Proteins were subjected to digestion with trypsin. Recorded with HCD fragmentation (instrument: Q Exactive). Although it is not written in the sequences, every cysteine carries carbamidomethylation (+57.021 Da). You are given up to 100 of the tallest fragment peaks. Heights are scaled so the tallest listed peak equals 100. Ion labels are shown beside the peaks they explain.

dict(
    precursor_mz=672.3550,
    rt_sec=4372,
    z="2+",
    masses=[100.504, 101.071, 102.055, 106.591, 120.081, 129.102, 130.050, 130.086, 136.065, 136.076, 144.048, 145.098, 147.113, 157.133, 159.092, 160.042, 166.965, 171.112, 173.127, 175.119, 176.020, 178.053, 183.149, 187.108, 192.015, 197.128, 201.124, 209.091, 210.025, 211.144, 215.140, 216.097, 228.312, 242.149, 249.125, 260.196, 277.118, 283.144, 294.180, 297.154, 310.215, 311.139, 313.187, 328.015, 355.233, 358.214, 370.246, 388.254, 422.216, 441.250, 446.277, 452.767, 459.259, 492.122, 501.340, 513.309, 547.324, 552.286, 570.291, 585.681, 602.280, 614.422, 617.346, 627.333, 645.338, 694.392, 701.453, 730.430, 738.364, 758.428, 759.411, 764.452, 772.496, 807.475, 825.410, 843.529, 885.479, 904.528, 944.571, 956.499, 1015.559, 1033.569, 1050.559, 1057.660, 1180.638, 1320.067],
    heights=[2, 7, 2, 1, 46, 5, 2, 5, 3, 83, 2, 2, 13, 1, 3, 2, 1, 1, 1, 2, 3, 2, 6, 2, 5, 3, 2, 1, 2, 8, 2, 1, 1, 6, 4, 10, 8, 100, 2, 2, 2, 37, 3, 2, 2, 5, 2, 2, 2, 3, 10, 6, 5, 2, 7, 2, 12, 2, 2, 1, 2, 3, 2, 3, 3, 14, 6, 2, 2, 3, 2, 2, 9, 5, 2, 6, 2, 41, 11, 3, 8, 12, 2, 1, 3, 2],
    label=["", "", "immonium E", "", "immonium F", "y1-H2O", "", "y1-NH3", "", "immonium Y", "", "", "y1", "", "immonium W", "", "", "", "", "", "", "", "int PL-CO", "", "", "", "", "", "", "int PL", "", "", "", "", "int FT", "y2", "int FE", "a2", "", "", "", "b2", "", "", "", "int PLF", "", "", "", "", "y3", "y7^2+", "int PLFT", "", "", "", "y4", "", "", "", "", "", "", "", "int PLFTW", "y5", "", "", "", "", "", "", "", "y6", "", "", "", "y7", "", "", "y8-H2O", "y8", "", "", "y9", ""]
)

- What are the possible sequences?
    YFEPLFTWLK (confidence 0.99)

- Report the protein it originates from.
  Angiotensin-converting enzyme 2 (ACE2, Q56H28), residues 587 to 596; number of other genes with the same peptide: 1.

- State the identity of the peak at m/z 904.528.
  m/z 904.528 is labelled y7, which refers to the last 7 residues (PLFTWLK), charge 1+.

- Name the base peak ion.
  Assignment for m/z 283.144: a2, i.e. the first 2 residues (YF), charge 1+, minus CO.